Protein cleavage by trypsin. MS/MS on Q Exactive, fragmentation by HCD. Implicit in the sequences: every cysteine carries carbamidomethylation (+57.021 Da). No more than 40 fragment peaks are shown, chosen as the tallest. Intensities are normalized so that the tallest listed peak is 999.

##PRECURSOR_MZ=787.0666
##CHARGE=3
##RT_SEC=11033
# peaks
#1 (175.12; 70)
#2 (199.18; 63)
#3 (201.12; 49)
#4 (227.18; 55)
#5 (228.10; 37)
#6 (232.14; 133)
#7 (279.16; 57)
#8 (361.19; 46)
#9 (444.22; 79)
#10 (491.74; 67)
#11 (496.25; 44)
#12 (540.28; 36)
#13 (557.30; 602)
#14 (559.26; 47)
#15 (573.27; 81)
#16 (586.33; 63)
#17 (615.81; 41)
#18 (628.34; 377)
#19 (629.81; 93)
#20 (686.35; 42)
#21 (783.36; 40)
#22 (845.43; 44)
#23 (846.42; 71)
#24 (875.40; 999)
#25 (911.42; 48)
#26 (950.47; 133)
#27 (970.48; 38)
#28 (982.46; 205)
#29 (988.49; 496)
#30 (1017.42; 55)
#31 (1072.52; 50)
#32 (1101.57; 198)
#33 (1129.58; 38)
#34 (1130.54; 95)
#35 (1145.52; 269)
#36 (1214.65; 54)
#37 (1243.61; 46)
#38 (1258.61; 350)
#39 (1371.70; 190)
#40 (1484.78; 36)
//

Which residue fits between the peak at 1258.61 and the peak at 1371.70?
A residue mass of 113.08, that of leucine or isoleucine (L/I), matches the observed gap of 113.09.

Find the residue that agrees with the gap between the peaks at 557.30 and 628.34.
The two peaks differ by 71.04; this matches alanine (A), residue mass 71.04.

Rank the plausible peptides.
1. KFGYTGEQAYLLLSCAPVEGR	confident

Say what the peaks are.
175.12: y1 +R
232.14: y2 +G
361.19: y3 +E
557.30: y5 +PV
279.16: y5^2+
628.34: y6 +A
875.40: y8 +SC
988.49: y9 +L
1101.57: y10 +L
1214.65: y11 +L
496.25: b4
911.42: b8
982.46: b9 +A
491.74: b9^2+
1145.52: b10 +Y
573.27: b10^2+
1258.61: b11 +L
629.81: b11^2+
1371.70: b12 +L
686.35: b12^2+
1484.78: b13 +L
950.47: b17^2+
540.28: y5-17
970.48: y9-18
199.18: internal-LL-28
201.12: internal-LS
227.18: internal-LL